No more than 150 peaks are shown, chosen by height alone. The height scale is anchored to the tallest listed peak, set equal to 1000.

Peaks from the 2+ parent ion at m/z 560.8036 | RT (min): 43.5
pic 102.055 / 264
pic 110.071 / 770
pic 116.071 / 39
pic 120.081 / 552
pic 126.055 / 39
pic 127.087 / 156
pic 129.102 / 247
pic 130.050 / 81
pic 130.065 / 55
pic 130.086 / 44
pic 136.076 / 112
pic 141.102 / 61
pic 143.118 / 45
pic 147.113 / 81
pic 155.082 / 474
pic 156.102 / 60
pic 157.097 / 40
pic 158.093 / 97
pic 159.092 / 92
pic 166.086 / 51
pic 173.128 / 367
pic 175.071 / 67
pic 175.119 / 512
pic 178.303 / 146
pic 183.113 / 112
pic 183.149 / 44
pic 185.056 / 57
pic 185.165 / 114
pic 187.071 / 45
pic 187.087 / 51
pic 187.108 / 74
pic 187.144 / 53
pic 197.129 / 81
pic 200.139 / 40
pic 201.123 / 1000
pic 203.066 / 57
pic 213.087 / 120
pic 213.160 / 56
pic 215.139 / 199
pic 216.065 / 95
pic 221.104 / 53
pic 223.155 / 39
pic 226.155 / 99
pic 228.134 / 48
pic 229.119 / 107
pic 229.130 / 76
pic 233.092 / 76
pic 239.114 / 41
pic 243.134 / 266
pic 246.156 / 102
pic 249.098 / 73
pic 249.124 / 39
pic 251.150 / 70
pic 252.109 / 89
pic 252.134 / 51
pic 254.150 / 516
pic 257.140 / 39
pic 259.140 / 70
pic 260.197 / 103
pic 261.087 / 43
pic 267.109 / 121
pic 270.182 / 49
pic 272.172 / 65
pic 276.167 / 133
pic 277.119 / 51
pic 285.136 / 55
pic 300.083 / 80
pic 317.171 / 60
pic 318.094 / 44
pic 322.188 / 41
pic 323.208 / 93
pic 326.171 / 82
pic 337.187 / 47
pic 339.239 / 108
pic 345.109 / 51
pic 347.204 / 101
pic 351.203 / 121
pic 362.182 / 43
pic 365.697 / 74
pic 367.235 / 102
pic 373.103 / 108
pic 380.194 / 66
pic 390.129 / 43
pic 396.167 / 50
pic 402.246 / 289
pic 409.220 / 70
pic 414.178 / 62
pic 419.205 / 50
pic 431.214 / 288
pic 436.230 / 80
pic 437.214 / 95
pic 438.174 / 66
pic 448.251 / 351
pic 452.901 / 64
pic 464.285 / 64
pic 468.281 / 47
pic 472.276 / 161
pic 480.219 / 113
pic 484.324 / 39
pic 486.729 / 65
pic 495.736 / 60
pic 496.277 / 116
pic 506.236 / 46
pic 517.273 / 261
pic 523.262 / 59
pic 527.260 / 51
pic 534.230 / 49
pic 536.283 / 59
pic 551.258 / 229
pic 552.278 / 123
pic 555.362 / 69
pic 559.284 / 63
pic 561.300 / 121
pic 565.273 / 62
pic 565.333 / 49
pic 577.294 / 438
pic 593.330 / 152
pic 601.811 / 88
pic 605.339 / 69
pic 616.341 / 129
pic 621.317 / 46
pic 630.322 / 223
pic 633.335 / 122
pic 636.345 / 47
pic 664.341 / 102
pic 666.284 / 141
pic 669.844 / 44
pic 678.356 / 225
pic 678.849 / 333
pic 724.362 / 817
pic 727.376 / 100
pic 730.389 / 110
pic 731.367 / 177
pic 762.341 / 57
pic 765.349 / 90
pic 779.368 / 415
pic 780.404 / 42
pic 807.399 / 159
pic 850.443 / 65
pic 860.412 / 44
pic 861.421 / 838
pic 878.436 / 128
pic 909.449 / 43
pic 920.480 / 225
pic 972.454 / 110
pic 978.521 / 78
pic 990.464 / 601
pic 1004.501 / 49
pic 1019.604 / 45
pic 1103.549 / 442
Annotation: 175.119: y1, 322.188: y2, 436.230: y3, 565.273: y4, 678.356: y5, 807.399: y6, 920.480: y7, 201.123: b2, 158.093: y1-NH3, 419.205: y3-NH3, 183.113: b2-H2O, 173.128: a2, 102.055: E immonium, 120.081: F immonium
Interpretation: SILELENFR (99%)
Precursor error: +0.2 ppm; Matched intensity: 18%; Bonds covered: 7 of 8; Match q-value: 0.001; Precursor neutral mass: 1119.593 Da

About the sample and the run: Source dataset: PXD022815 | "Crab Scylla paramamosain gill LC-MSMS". Biological source: Scylla paramamosain. Digested with trypsin. Peptides were fragmented with HCD and the spectra were recorded on Orbitrap Fusion Lumos.